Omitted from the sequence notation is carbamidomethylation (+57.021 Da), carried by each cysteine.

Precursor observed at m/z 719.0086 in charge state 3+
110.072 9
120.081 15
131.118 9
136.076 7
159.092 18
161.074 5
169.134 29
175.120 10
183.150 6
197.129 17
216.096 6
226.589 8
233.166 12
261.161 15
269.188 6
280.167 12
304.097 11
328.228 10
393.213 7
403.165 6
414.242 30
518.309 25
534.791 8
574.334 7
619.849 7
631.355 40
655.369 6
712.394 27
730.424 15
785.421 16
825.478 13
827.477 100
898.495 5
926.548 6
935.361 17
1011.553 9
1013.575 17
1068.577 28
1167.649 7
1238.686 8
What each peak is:
175.12: y1
518.31: y4
655.37: y5
712.39: y6
825.48: y7
1011.55: y8
1068.58: y9
534.79: y9^2
1167.65: y10
1238.69: y11
619.85: y11^2
216.10: b3
110.07: imm H
120.08: imm F
159.09: imm W
Candidate: AGSM[Oxidation]DN[Ammonia-loss]GDGIAVGWLGHPVFR
Reliability: moderate, 65%
Not ruled out: none in contention
Measured neutral mass: 2154.004 Da

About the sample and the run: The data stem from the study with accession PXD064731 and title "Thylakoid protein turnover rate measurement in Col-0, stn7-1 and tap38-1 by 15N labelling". Source organism: Arabidopsis thaliana. Sample details: strain: Col-0; genotype: wild type; treatment: 15N metabolic labelling. Enzyme: trypsin. Fragment spectra were generated by HCD and measured on Orbitrap Exploris 240.